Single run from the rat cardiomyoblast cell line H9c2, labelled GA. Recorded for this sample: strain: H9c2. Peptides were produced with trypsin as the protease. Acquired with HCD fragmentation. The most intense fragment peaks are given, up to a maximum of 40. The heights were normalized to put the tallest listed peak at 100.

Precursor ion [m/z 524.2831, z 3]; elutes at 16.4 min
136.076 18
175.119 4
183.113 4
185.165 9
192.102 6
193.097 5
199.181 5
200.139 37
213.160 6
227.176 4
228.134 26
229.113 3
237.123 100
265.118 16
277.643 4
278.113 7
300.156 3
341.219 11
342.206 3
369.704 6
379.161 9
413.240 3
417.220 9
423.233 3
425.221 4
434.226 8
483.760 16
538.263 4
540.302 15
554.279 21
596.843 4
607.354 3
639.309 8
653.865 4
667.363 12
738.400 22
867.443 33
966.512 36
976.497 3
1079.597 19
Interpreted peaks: y1 +R = 175.12, y3 +NQ = 417.22, y4 +H = 554.28, y4^2+ = 277.64, y5 +L = 667.36, y6 +A = 738.40, y6^2+ = 369.70, y7 +E = 867.44, y7^2+ = 434.23, y8 +V = 966.51, y8^2+ = 483.76, y9 +I = 1079.60, y9^2+ = 540.30, y10^2+ +I = 596.84, y11^2+ +N = 653.87, b2 +TY = 265.12, b3 +N = 379.16, y7-H2O^2+ = 425.22, a2 = 237.12, int. IV-CO = 185.17, int. II-CO = 199.18, int. NI-CO = 200.14, int. IV = 213.16, int. II = 227.18, int. NI = 228.13, int. YN = 278.11, int. VEA = 300.16, int. NII = 341.22, int. IVEA = 413.24, immonium Y = 136.08
Potential peptides:
* TYNIIVEALHNQR (very strong, 99%)
PTMs: none
Molecular formula: C69H111N21O21
Monoisotopic mass: 1569.8263 Da
Intensity explained: 92%
Backbone bonds with an ion: 10 of 12
Precursor neutral mass: 1569.827 Da
Peptide ends: one end was not made by the enzyme